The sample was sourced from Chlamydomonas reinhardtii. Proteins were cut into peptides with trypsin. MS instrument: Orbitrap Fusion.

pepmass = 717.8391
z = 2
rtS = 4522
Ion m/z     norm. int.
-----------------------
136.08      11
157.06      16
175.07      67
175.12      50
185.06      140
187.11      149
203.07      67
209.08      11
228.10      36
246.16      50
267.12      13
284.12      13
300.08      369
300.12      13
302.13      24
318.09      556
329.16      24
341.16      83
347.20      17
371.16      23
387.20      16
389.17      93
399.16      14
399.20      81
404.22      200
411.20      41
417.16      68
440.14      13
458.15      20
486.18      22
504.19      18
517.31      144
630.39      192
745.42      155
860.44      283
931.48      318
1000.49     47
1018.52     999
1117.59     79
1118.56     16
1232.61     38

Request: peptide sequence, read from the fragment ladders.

Converting the precursor at m/z 717.8391 (2+) to neutral mass gives 1433.664 Da.

y ions read from the C-terminal end; the starting point is water plus a proton (19.018):
y1 175.12: +156.10 = R
y2 246.16: +71.04 = A
y3 347.20: +101.04 = T
y4 404.22: +57.02 = G
y5 517.31: +113.09 = L/I
y6 630.39: +113.08 = L/I
y7 745.42: +115.03 = D
y8 860.44: +115.02 = D
y9 931.48: +71.04 = A
y10 1018.52: +87.04 = S
y11 1117.59: +99.07 = V
y12 1232.61: +115.02 = D
What remains between the final y ion and the whole peptide (MH+)? 202.06 = a gap that could be A + M, or C + V, or D + S

We read the b series from the N-terminus, starting from a proton (1.007):
b2 203.07: +202.06 = a gap that could be A + M, or C + V, or D + S
b3 318.09: +115.02 = D
b4 417.16: +99.07 = V
b5 504.19: +87.03 = S

From these steps alone: {202.06}DVSADDLLGTAR. I and L are not distinguished.

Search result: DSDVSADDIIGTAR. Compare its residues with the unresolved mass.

The gap of 202.06 is DS, calculated 202.059.
Calculated mass 1433.663 Da; observed 1433.664 Da.

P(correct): 99%
Fragment matches:
- y1 +R, 175.12
- y2 +A, 246.16
- y3 +T, 347.20
- y4 +G, 404.22
- y5 +I, 517.31
- y6 +I, 630.39
- y7 +D, 745.42
- y8 +D, 860.44
- y9 +A, 931.48
- y10 +S, 1018.52
- y11 +V, 1117.59
- y12 +D, 1232.61
- b2 +DS, 203.07
- b3 +D, 318.09
- b4 +V, 417.16
- b5 +S, 504.19
- y4-NH3, 387.20
- y10-H2O, 1000.49
- b2-H2O, 185.06
- b3-H2O, 300.08
- b4-H2O, 399.16
- b5-H2O, 486.18
- a2, 175.07
- a4, 389.17
- int. VS, 187.11
- int. SDV-H2O, 284.12
- int. SDV, 302.13